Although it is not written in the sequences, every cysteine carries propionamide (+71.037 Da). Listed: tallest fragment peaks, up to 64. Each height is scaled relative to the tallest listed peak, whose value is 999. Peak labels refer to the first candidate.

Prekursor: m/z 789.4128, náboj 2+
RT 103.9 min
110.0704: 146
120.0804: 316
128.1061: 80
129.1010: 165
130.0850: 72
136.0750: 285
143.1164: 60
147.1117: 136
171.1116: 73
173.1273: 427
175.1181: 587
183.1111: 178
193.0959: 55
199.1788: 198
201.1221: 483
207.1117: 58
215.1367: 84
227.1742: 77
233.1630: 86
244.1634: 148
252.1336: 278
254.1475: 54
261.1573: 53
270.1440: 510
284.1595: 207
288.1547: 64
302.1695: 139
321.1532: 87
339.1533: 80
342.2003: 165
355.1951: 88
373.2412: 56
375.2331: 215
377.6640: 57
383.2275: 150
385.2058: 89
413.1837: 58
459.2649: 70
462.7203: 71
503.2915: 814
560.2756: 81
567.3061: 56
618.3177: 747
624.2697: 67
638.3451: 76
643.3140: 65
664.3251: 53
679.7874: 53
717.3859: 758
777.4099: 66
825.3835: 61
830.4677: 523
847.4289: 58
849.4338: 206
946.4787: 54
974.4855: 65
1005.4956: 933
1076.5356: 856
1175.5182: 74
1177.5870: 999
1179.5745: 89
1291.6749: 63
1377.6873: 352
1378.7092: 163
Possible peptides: no peptide assigned

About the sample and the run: Derived from Homo sapiens. Pathological Tau was isolated from post-mortem brain tissue of people with different tauopathies to find disease-specific molecular features. This subset compares progressive supranuclear palsy, corticobasal degeneration and Pick's disease in one brain region (Brodmann area 39). Sample details: material: brain tissue, Brodmann area 39; extract: sarkosyl-insoluble fraction; clinical group: corticobasal degeneration. Proteins were cut into peptides with trypsin. The instrument was Q Exactive HF, and the fragmentation method was HCD.